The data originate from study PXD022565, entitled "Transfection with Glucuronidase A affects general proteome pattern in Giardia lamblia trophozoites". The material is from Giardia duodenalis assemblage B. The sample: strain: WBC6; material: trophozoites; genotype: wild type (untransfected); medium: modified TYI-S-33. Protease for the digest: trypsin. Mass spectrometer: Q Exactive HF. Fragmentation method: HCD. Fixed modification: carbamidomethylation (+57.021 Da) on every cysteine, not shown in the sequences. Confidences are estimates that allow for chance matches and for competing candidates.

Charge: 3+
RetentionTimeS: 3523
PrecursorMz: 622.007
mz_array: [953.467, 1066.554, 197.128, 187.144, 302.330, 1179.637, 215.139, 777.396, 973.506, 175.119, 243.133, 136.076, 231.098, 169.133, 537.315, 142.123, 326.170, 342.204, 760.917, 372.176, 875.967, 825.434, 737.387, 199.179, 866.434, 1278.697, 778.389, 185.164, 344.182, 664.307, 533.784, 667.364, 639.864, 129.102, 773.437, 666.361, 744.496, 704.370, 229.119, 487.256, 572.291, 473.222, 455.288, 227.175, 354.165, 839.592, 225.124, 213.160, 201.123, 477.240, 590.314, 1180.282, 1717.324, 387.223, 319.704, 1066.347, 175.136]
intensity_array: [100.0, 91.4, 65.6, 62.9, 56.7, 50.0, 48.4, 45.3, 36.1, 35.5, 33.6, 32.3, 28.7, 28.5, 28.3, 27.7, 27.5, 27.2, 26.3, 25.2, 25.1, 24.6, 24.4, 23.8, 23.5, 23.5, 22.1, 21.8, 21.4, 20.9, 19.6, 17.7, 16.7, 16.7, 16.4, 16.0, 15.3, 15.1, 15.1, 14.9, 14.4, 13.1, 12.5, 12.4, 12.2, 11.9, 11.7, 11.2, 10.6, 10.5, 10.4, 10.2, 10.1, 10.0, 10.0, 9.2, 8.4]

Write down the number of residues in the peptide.
16 amino acid residues.

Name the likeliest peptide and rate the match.
ITELEVLLSEAESFKR (99%)

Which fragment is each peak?
175.119: y1
185.164: int. VL-28
187.144: a2
197.128: b2-18
199.179: int. LL-28
201.123: int. LS
213.160: int. VL
215.139: b2
225.124: int. EL-18
227.175: int. LL
229.119: int. EV
231.098: int. TE
243.133: int. EL
326.170: b3-18
342.204: int. LEV
344.182: b3
354.165: int. ELE-18
372.176: int. ELE
455.288: int. LEVL
473.222: int. TELE
477.240: y8^2
533.784: y9^2
537.315: y4
590.314: y10^2
639.864: y11^2
666.361: y5
667.364: b6-18
704.370: y12^2
737.387: y6
760.917: y13^2
825.434: y14^2
866.434: y7
875.967: y15^2
953.467: y8
1066.554: y9
1179.637: y10
1278.697: y11